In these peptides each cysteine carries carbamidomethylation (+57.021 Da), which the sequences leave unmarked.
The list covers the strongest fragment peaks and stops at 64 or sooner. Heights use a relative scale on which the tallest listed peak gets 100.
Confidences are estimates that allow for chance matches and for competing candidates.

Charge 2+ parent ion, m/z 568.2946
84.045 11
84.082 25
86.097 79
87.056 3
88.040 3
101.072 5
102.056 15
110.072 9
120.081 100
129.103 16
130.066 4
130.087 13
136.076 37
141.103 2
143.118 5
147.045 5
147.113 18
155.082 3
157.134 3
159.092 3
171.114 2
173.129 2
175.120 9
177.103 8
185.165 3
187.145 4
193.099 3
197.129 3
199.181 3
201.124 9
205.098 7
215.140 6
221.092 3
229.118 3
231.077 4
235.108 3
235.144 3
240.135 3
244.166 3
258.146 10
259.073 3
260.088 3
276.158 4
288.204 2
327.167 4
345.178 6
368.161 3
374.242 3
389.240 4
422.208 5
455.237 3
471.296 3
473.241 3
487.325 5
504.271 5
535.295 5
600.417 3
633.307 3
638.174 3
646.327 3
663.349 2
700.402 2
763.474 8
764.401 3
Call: (pyro)-QFLTQLM(ox)QK
Assignment confidence: near certain, 99%
Mods: cyclisation to pyroglutamate on the N-terminus and oxidation on M7; Formula: C51H82N12O15S; Calculated monoisotopic mass: 1134.5743 Da; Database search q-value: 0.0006; From protein: Splicing factor 3A subunit 1 (SF3A1, Q15459); Species: Homo sapiens; Precursor neutral mass: 1134.575 Da
Explained peaks:
84.045 11 a(1)
84.082 25 imm. K-NH3
86.097 79 imm. L/I
87.056 3 unknown
88.040 3 unknown
101.072 5 imm. Q
102.056 15 unknown
110.072 9 unknown
120.081 100 imm. F
129.103 16 y(1)-H2O
130.066 4 unknown
130.087 13 y(1)-NH3
136.076 37 unknown
141.103 2 unknown
143.118 5 unknown
147.045 5 unknown
147.113 18 y(1)
155.082 3 unknown
157.134 3 unknown
159.092 3 unknown
171.114 2 unknown
173.129 2 unknown
175.120 9 unknown
177.103 8 unknown
185.165 3 unknown
187.145 4 int(LT-CO)
193.099 3 unknown
197.129 3 int(LT-H2O)
199.181 3 unknown
201.124 9 unknown
205.098 7 unknown
215.140 6 int(LT)
221.092 3 unknown
229.118 3 unknown
231.077 4 unknown
235.108 3 unknown
235.144 3 unknown
240.135 3 unknown
244.166 3 unknown
258.146 10 y(2)-NH3
259.073 3 unknown
260.088 3 unknown
276.158 4 unknown
288.204 2 unknown
327.167 4 unknown
345.178 6 unknown
368.161 3 unknown
374.242 3 unknown
389.240 4 unknown
422.208 5 y(3)
455.237 3 b(4)-H2O
471.296 3 y(4)-CH4SO
473.241 3 b(4)
487.325 5 unknown
504.271 5 y(8)-NH3^2
535.295 5 y(4)
600.417 3 unknown
633.307 3 unknown
638.174 3 unknown
646.327 3 y(5)-NH3
663.349 2 y(5)
700.402 2 y(6)-CH4SO
763.474 8 unknown
764.401 3 y(6)

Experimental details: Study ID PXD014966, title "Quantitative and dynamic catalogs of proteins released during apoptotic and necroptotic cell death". The material is from Homo sapiens. The proteins were cleaved with trypsin. MS/MS fragmentation: HCD.